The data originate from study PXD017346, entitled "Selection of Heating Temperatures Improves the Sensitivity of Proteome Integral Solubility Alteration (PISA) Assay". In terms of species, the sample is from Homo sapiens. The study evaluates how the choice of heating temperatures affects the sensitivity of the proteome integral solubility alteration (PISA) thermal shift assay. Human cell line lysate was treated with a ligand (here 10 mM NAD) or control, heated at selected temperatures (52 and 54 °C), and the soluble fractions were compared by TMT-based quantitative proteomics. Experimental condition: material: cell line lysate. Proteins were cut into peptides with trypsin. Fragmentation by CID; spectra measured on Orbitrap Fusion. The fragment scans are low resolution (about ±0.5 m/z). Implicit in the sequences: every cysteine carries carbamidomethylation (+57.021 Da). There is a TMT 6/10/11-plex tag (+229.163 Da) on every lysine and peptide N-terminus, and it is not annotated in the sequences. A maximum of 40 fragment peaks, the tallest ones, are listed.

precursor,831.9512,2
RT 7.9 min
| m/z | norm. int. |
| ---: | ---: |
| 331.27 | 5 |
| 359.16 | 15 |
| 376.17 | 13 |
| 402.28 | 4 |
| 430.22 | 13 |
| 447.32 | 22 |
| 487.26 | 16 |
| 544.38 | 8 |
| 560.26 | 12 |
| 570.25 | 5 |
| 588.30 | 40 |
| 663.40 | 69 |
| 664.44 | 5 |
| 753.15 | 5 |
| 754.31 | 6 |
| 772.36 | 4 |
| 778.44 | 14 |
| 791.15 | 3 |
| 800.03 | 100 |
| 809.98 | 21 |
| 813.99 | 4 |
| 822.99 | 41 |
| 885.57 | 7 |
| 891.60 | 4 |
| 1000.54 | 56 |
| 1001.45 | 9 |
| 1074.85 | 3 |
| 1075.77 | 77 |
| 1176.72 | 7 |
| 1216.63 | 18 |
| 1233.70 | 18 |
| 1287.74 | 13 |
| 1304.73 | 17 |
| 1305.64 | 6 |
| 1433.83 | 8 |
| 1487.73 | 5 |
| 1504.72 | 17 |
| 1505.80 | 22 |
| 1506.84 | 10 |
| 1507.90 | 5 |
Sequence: EAGTPSLDSEAK
Probability correct: 0.99
Mods: only the fixed ones; Molecular formula: C65[13C]8H121N15[15N]2O26; Calculated monoisotopic mass: 1661.8878 Da; Mass error: +0.0 ppm; Share of listed intensity explained: 71%; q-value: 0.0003; Protein: B-cell CLL/lymphoma 9-like protein (BCL9L, Q86UU0); Protein's organism: Homo sapiens; Neutral mass: 1661.888 Da; Order not fixed by the main ion series: P5-S6, S9-E10
Explained peaks: a1 331.27; b1 359.16; y1 376.17; a2 402.28; b2 430.22; y2 447.32; b3 487.26; a4 560.26; b4-18 570.25; b4 588.30; y4 663.40; y4 M+1 664.44; b6-18 754.31; b6 772.36; y5 778.44; prec-18(2+) 822.99; b7 885.57; y6 891.60; b8 1000.54; b8 M+1 1001.45; y8 1075.77; y9 1176.72; b10 1216.63; y10 1233.70; b11 1287.74; y11 1304.73; y11 M+1 1305.64